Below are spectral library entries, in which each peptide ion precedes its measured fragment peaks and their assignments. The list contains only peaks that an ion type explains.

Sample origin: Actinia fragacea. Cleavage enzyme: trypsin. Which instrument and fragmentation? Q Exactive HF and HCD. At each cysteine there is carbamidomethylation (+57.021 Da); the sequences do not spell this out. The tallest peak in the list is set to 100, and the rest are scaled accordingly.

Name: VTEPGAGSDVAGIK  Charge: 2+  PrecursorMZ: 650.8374
- 102.055|17.1 imm. E
- 129.102|15.8 y1-H2O
- 147.112|20.5 y1
- 155.081|12.1 int. PG
- 173.128|13.9 a2
- 183.112|60.3 b2-H2O
- 201.122|12.7 b2
- 226.117|8.5 int. PGA
- 312.154|22.6 b3-H2O
- 317.217|11.2 y3
- 388.253|9.0 y4
- 486.259|90.1 y11++
- 487.321|11.9 y5
- 689.378|10.7 y7
- 746.402|37.3 y8
- 817.435|15.6 y9
- 874.458|44.0 y10
- 971.510|100.0 y11
Probability correct: 0.99

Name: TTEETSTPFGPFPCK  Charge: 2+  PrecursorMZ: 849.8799
- 120.081|13.6 imm. F
- 129.102|49.6 y1-H2O
- 130.086|19.6 y1-NH3
- 147.112|22.8 y1
- 155.081|18.1 int. GP
- 175.107|15.6 a2
- 185.091|33.7 b2-H2O
- 203.102|28.9 b2
- 213.086|13.5 int. TE-H2O
- 231.096|15.3 int. TE
- 259.092|14.0 int. EE
- 314.132|30.9 b3-H2O
- 404.195|69.6 y3
- 546.269|17.5 int. PFGPF
- 705.335|21.8 y6
- 949.456|100.0 y8
- 1050.495|16.4 y9
- 1137.530|24.1 y10
- 1238.584|23.5 y11
- 1367.636|15.5 y12
Probability correct: 0.90

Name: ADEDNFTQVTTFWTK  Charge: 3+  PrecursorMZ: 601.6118
- 101.071|32.3 imm. Q
- 102.055|31.9 imm. E
- 120.080|100.0 imm. F
- 129.102|23.9 y1-H2O
- 147.112|26.3 y1
- 159.076|25.5 a2
- 159.091|24.9 imm. W
- 187.070|42.4 b2
- 248.159|28.2 y2
- 434.237|26.5 y3
- 545.180|15.4 b5
- 581.302|23.6 y4
- 682.350|24.5 y5
- 692.247|24.9 b6
- 783.399|66.3 y6
- 882.468|26.2 y7
Probability correct: 0.99